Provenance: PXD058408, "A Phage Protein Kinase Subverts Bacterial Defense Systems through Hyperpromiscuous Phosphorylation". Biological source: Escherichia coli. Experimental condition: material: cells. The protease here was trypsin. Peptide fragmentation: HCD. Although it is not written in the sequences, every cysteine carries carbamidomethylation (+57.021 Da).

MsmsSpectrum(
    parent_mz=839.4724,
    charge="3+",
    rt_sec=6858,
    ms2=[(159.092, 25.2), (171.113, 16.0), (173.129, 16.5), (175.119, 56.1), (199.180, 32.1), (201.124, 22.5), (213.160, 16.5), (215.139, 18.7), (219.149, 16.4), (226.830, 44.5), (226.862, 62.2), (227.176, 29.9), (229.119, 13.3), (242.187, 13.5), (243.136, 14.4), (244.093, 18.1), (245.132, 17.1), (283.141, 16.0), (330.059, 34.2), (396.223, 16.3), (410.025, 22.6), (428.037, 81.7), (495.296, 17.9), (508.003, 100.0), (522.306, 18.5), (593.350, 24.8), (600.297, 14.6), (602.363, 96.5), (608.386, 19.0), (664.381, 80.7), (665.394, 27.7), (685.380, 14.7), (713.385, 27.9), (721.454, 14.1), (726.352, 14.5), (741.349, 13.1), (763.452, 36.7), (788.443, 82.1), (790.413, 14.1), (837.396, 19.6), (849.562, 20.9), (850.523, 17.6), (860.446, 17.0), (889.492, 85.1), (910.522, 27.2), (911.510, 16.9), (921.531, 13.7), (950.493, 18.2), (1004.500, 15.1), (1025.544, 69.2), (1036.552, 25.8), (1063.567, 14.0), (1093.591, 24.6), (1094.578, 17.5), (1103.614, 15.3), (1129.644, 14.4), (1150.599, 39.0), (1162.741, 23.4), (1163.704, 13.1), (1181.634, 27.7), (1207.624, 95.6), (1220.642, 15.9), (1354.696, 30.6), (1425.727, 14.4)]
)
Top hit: IKPGQLVLLEAFGGGFTWGSALVR (confident, 99%)
Molecular formula: C119H186N30O30 | Theoretical neutral mass: 2515.3951 Da | Share of listed intensity explained: 34% | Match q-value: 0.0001 | Protein's organism: Escherichia coli | Measured neutral mass: 2515.395 Da | Order taken from the database: I1-K2, P3-L8, L9-E10, G19-V23
Annotation:
m/z 159.092: immonium W
m/z 175.119: y1
m/z 242.187: b2
m/z 283.141: internal PGQ
m/z 396.223: internal PGQL
m/z 495.296: internal PGQLV
m/z 602.363: y6
m/z 788.443: y7
m/z 849.562: b8
m/z 889.492: y8
m/z 1036.552: y9
m/z 1093.591: y10
m/z 1150.599: y11
m/z 1207.624: y12
m/z 1354.696: y13
m/z 1425.727: y14